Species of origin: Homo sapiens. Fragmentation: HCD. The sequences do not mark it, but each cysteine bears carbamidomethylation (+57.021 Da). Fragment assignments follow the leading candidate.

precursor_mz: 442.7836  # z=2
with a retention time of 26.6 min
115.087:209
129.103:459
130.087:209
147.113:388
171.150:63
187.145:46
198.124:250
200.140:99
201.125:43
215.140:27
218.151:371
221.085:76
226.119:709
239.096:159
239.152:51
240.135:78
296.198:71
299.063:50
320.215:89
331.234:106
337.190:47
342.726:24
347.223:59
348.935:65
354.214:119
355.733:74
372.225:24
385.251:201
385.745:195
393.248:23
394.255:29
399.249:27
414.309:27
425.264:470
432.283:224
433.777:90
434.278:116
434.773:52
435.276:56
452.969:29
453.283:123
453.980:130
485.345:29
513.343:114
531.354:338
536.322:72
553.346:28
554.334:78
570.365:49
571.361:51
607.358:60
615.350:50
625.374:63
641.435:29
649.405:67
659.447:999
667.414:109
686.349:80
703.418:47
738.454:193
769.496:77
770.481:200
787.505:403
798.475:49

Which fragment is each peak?
129.103 -> y1-18, 130.087 -> y1-17, 147.113 -> y1, 187.145 -> internal TI-28, 198.124 -> a2, 200.140 -> y2-18, 201.125 -> y2-17, 215.140 -> internal TI, 218.151 -> y2, 226.119 -> b2, 331.234 -> y3, 337.190 -> b3-17, 354.214 -> b3, 385.251 -> y7-18(2+), 385.745 -> y7-17(2+), 394.255 -> y7(2+), 432.283 -> y4, 433.777 -> p-18(2+), 435.276 -> b4-18, 453.283 -> b4, 513.343 -> y5-18, 531.354 -> y5, 536.322 -> b5-18, 554.334 -> b5, 641.435 -> y6-18, 649.405 -> b6-18, 659.447 -> y6, 667.414 -> b6, 738.454 -> b7, 769.496 -> y7-18, 770.481 -> y7-17, 787.505 -> y7

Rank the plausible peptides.
PQKVTIAK [99%]

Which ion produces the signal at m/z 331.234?
m/z 331.234 is labelled y3, which refers to the last 3 residues (IAK), charge 1+.

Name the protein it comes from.
Density-regulated protein (DENR, O43583), residues 112 to 119.

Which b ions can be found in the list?
b2, b3, b4, b5, b6 and b7.